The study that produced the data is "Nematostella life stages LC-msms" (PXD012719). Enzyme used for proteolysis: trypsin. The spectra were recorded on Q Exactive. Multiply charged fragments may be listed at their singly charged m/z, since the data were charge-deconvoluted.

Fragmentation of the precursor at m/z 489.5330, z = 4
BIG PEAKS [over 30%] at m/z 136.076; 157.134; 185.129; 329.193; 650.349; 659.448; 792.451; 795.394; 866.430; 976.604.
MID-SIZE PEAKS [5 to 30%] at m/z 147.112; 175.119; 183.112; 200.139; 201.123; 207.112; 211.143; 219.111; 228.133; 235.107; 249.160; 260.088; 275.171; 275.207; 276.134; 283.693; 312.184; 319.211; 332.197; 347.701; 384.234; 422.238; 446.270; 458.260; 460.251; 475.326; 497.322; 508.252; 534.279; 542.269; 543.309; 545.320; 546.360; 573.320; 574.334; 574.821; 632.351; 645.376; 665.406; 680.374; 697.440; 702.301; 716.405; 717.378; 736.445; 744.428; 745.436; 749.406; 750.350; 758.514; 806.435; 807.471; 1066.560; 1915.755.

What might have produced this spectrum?
1) LNRLPAAASGDMVLATVKK | 0.99

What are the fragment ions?
* 147.11 = y1
* 200.14 = a2
* 228.13 = b2
* 249.16 = b4²⁺
* 275.21 = y2
* 384.23 = b3
* 475.33 = y4
* 497.32 = b4
* 546.36 = y5
* 574.82 = y11²⁺
* 659.45 = y6
* 665.41 = b6
* 736.45 = b7
* 758.51 = y7
* 807.47 = b8
* 1066.56 = b11

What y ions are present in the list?
y1, y2, y4, y5, y6, y7 and y11.